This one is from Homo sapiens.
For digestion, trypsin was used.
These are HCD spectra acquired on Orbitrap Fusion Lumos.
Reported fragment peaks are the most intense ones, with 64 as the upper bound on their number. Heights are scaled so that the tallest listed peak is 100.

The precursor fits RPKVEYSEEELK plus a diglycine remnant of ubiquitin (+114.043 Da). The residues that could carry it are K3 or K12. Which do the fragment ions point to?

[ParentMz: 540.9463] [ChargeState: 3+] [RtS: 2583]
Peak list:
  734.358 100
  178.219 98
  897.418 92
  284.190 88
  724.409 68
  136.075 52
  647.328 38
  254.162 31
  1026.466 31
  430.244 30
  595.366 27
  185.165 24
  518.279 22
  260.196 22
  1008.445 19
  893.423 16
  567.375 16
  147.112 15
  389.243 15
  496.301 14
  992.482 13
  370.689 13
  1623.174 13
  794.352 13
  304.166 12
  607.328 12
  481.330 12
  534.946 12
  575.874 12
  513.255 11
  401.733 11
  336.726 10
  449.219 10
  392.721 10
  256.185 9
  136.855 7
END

Checked against b5 at 724.409, y6 at 734.358 and y7 at 897.418: K3 fits, no fit for K12. The modification is located at K3, i.e. RPK(+114.04)VEYSEEELK.

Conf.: 99%
Assignments: 136.08 imm Y, 147.11 y1, 254.16 b2, 260.20 y2, 389.24 y3, 449.22 y7++, 496.30 b3, 518.28 y4, 534.95 prec-H2O+++, 567.38 a4, 595.37 b4, 647.33 y5, 724.41 b5, 734.36 y6, 897.42 y7, 1008.45 y8-H2O, 1026.47 y8